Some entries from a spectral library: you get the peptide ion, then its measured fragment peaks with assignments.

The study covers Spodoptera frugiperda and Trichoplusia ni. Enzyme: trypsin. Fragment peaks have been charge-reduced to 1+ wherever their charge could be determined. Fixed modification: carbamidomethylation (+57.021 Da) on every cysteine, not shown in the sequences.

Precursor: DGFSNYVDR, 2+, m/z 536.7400
BEGIN PEAKS
110.071 2878;
112.087 238 (Imm-R-NH3);
115.087 307;
116.071 223;
120.081 10000 (Imm-F);
129.066 199;
129.102 2319;
130.065 182;
130.086 838;
133.043 342;
136.076 2512 (Imm-Y);
141.102 448;
143.118 242;
145.061 201 (a2);
146.060 229;
147.113 1136;
155.082 251;
156.076 197;
157.133 684;
158.092 453 (y1-NH3);
159.092 274;
169.097 400;
169.133 202;
171.076 281;
171.112 197;
173.056 274 (b2);
173.071 215;
173.092 183;
173.128 355;
174.055 270;
175.119 2900 (y1);
177.102 225;
181.096 222;
183.055 270;
183.113 555;
183.149 464;
185.056 194;
185.128 226;
186.090 309;
187.108 534;
187.144 638;
197.128 277;
199.107 199;
199.180 663;
200.139 311;
201.123 679;
202.082 347;
204.134 219;
207.111 268;
211.143 256;
215.138 452;
217.133 487;
219.079 208;
223.155 197;
226.118 339;
227.175 235;
228.133 215;
229.117 384;
233.128 245;
235.119 197;
237.121 268;
242.149 192;
245.129 259;
249.123 1129;
255.145 697;
272.171 2001;
274.120 459;
277.117 627;
288.202 276;
290.144 423 (y2);
301.186 444;
310.177 193;
318.177 295;
324.165 206;
365.146 177 (internal-SNY);
389.151 271 (b4-H2O);
389.215 687 (y3);
392.152 307;
417.247 304;
491.231 181;
531.288 268;
552.276 677 (y4);
565.280 417;
599.355 205;
652.317 262;
666.318 772 (y5);
668.348 292;
678.364 205;
679.366 297;
714.381 245;
748.396 357;
753.351 2339 (y6);
793.391 345;
794.392 651;
810.414 215;
843.478 201;
923.437 189;
972.573 328;
1055.492 174;
1070.507 378
END PEAKS
Conf.: 0.99

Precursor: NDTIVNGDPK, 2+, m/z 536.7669
BEGIN PEAKS
110.072 883;
115.050 107;
115.087 114;
116.071 157;
120.081 111;
126.055 111;
129.066 105;
129.102 1913 (y1-H2O);
130.086 470 (y1-NH3);
136.076 297;
139.050 108;
141.066 143;
143.045 319;
147.113 1305 (y1);
157.061 290;
158.092 206;
167.045 361;
169.134 298;
171.138 120;
172.072 330 (internal-NG);
175.119 392;
183.113 118;
183.149 122;
184.072 1132;
185.056 671;
185.165 409 (internal-IV-CO);
187.144 789 (internal-TI-CO);
189.087 120 (internal-DT-CO);
195.040 140;
197.129 443 (internal-TI-H2O);
202.082 1226 (a2);
208.072 107;
209.128 182;
212.067 583 (b2-H2O);
213.051 585 (b2-NH3);
213.160 269 (internal-IV);
214.119 390 (internal-VN);
215.139 704 (internal-TI);
217.082 295 (internal-DT);
225.098 432;
226.119 107;
226.155 1741 (y2-H2O);
227.139 137 (y2-NH3);
230.077 2651 (b2);
244.166 10000 (y2);
269.089 299;
287.099 688 (internal-NGD);
295.103 163;
296.087 257;
297.070 257;
312.157 331;
313.114 2206 (b3-H2O);
314.093 381;
314.208 155 (internal-TIV);
331.125 1001 (b3);
340.150 249;
368.156 138;
369.140 259;
373.209 230;
380.193 142;
381.175 277;
386.167 864 (internal-VNGD);
398.204 211 (y4-H2O);
399.185 155 (y4-NH3);
409.174 134;
416.214 439 (y4);
426.197 492 (b4-H2O);
444.211 105 (b4);
482.218 142;
486.238 157;
495.212 114;
499.251 374;
513.230 290 (y5-NH3);
530.257 1202 (y5);
600.299 306;
612.299 192 (y6-NH3);
629.325 2263 (y6);
742.293 114;
742.409 819 (y7);
748.443 160;
843.458 712 (y8);
845.495 659;
847.358 170;
942.549 259;
958.483 104 (y9);
968.465 230;
1006.549 188
END PEAKS
Conf.: 0.99

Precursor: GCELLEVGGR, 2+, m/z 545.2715
BEGIN PEAKS
110.072 910;
112.087 480 (Imm-R-NH3);
115.087 468;
120.081 2037;
126.055 1726;
127.050 2917;
129.102 1189;
130.050 551;
130.086 715;
133.043 710 (Imm-C(cam));
136.076 1061;
143.118 319;
144.066 393;
147.113 1339;
154.050 1675;
156.011 311;
156.077 784;
158.092 2417 (y1-NH3);
171.076 1775;
171.113 701;
172.107 334;
175.119 2451 (y1);
184.007 618;
186.087 2581;
188.140 391;
189.087 7207;
190.065 1895 (a2);
193.097 597;
197.129 619;
199.071 823;
199.181 8242;
201.033 3657;
201.123 884;
212.103 750;
215.114 547 (y2-NH3);
215.139 1047;
217.082 7188;
218.059 7520 (b2);
218.083 370;
225.122 343;
227.175 2888;
228.098 365;
228.134 784;
232.141 811 (y2);
235.119 1029;
243.134 1782;
244.130 369;
244.164 562;
253.129 2385;
256.093 4043;
262.139 2208;
272.135 1445 (y3-NH3);
282.144 676;
289.162 3853 (y3);
290.080 963;
296.196 482;
299.172 2908;
333.155 1595;
341.218 1956;
347.102 4380 (b3);
351.167 536;
356.218 663 (internal-ELL);
368.193 527;
371.203 850 (y4-NH3);
375.224 1104;
388.230 5884 (y4);
403.164 592 (internal-CEL);
412.255 869;
415.163 544;
432.189 437 (a4);
434.237 418;
460.187 686 (b4);
462.256 3062;
471.250 492;
487.261 351;
499.263 901 (y5-H2O);
500.248 495 (y5-NH3);
513.278 513;
514.258 1140;
517.273 7070 (y5);
528.251 316;
531.289 10000;
575.340 1562;
594.330 441;
613.324 476 (y6-NH3);
630.357 9580 (y6);
661.328 334;
678.356 3735;
686.373 406;
703.399 371;
743.441 6484 (y7);
749.393 2480;
760.419 4041;
819.407 386;
846.409 1164;
854.473 1698 (y8-H2O);
863.436 8711;
872.487 8223 (y8);
874.511 974;
976.521 331
END PEAKS
Conf.: 0.99

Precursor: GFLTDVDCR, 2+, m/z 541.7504
BEGIN PEAKS
110.072 1959;
112.087 249 (Imm-R-NH3);
115.087 218;
116.071 184;
120.081 4937 (Imm-F);
129.066 133;
129.103 749;
130.086 424;
133.043 206 (Imm-C(cam));
133.060 121;
136.076 917;
141.102 259;
142.123 352;
143.118 172;
145.098 150;
147.113 577;
152.107 193;
155.082 202;
156.076 178;
157.109 293 (y1-H2O);
158.092 578 (y1-NH3);
166.053 660;
169.097 259;
169.134 189;
171.077 186;
171.113 121;
173.092 127;
173.129 520;
175.119 3853 (y1);
177.102 6382 (a2);
183.055 128;
185.092 179;
185.165 841;
187.108 566 (internal-DV-CO);
187.144 1799 (internal-LT-CO);
189.088 169 (internal-TD-CO);
197.129 291 (internal-LT-H2O);
199.072 256 (internal-TD-H2O);
201.123 273;
203.060 138;
205.097 2671 (b2);
212.103 156;
213.160 244;
215.105 154 (internal-DV);
215.139 947 (internal-LT);
217.081 372 (internal-TD);
217.134 136;
225.124 116;
229.117 177;
231.113 132;
233.165 309;
235.083 123;
235.109 200;
240.134 216;
242.150 679;
244.141 187;
258.144 311;
262.117 257;
263.103 404;
263.138 281;
276.066 275 (internal-DC);
279.138 472;
294.167 788;
295.152 421;
312.178 10000;
318.123 837 (y2-NH3);
318.180 331 (b3);
330.168 162 (internal-LTD);
335.150 8398 (y2);
336.648 194;
350.109 209;
368.120 251;
385.145 131;
397.210 139;
419.231 122 (b4);
427.206 553;
433.150 393 (y3-NH3);
450.176 737 (y3);
464.193 118;
482.199 158;
524.222 308;
525.205 284;
531.286 109;
535.228 314;
549.245 2225 (y4);
647.246 127 (y5-NH3);
664.272 2410 (y5);
672.291 132;
694.359 123;
700.349 180;
721.291 252;
747.307 138 (y6-H2O);
748.298 116 (y6-NH3);
765.319 4065 (y6);
775.305 475;
841.431 139;
860.392 454 (y7-H2O);
867.416 173;
872.435 356;
878.403 1428 (y7)
END PEAKS
Conf.: 0.99

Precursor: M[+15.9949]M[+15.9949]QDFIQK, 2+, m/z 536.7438
BEGIN PEAKS
110.072 9966;
112.087 559;
115.051 714;
120.081 4006 (Imm-F);
129.066 1192;
129.102 10000 (y1-H2O);
130.086 6162 (y1-NH3);
133.043 938;
136.076 3848;
139.050 2156;
139.087 1346;
147.113 8413 (y1);
150.055 2435;
157.061 1511;
158.092 630;
165.067 558;
166.061 1136;
167.082 1931;
171.113 831;
174.067 673;
175.071 880;
175.087 1248;
175.119 3230;
181.097 766;
183.055 676;
199.071 618;
199.108 1215;
199.181 740;
201.123 660;
203.066 667;
203.085 4131;
203.103 892;
204.134 1293;
208.109 570;
209.140 601;
214.053 3296;
215.060 585;
220.109 657;
227.101 576;
231.079 2290 (b2-CH4SO);
233.056 790;
233.164 696;
235.118 843;
237.135 1490;
239.150 1493;
240.134 2496;
242.150 1312;
244.093 888;
247.108 597;
250.082 3328;
257.161 4258 (y2-H2O);
258.144 8730 (y2-NH3);
275.172 4231 (y2);
295.078 3013 (b2);
301.129 1959;
310.139 637;
310.176 1247;
315.166 654;
318.141 782;
346.140 617;
359.137 1366 (b3-CH4SO);
374.134 577;
376.187 536 (internal-DFI);
388.256 1910 (y3);
391.161 1578 (internal-QDF);
393.140 577;
423.136 701 (b3);
429.107 743;
439.192 680;
447.237 895;
462.246 884;
472.289 2905;
472.745 1949;
473.235 627;
474.162 904 (b4-CH4SO);
531.279 2566;
540.213 645;
557.237 657;
578.306 620;
621.232 1147 (b5-CH4SO);
626.830 855;
650.353 3164 (y5);
657.235 1217 (a5);
670.321 1066;
684.328 536;
685.230 1635 (b5);
761.385 3516 (y6-NH3);
764.386 626;
778.412 1910 (y6);
871.424 1085;
871.434 563;
910.429 741;
917.445 720;
925.444 991 (y7);
927.465 1366;
929.504 673;
973.425 773;
1007.500 2661;
1071.619 1930;
1073.508 3423
END PEAKS
Conf.: 0.99

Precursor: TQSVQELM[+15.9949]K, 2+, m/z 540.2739
BEGIN PEAKS
110.072 6680;
112.087 392;
115.087 470;
116.071 358;
119.082 10000;
120.080 562;
129.066 467;
129.102 4197 (y1-H2O);
130.087 1753 (y1-NH3);
136.076 1519;
141.102 465;
147.113 2351 (y1);
158.092 651;
159.113 641;
169.061 368;
170.060 352;
173.129 350;
175.119 3328;
178.050 734;
178.134 507;
180.102 444;
181.061 337;
181.097 837;
185.092 420;
186.087 412;
187.108 507;
195.076 4026;
198.087 573;
199.051 1733;
202.119 673 (a2);
209.092 2072;
212.103 1416 (b2-H2O);
212.138 396;
213.087 918 (b2-NH3);
215.139 379;
217.064 597;
223.156 1978;
226.119 354;
228.134 561;
230.114 6060 (b2);
230.148 1141 (y2-CH4SO);
246.156 333;
251.151 1675;
258.109 1646;
267.109 1242;
282.108 747;
288.204 645;
294.148 3005 (y2);
297.154 651 (internal-QSV-H2O);
299.135 1503 (b3-H2O);
315.167 1045 (internal-QSV);
317.145 1186 (b3);
343.235 1100 (y3-CH4SO);
354.167 449;
357.176 486 (internal-VQE);
371.193 839 (internal-QEL);
385.220 362;
390.166 343;
407.233 1591 (y3);
420.229 460;
425.177 815;
426.193 712;
444.209 1858 (internal-SVQE);
472.280 934 (y4-CH4SO);
518.271 353;
522.250 562;
536.277 1095 (y4);
548.287 334;
555.240 347;
557.292 665;
582.328 384;
583.312 1170;
600.336 1076 (y5-CH4SO);
618.258 680;
635.294 565;
636.276 2207;
640.306 1196;
646.323 677 (y5-H2O);
647.301 1197;
664.336 1219 (y5);
691.306 457;
693.301 471;
699.406 970 (y6-CH4SO);
718.331 2317;
735.345 808;
748.407 476;
763.405 776 (y6);
765.352 783;
768.418 440;
782.328 765;
786.436 5332 (y7-CH4SO);
817.397 831;
827.371 1809;
838.346 1083;
850.434 2812 (y7);
896.488 638;
897.470 660;
937.471 384;
960.483 662 (y8-H2O);
1061.508 466
END PEAKS
Conf.: 0.99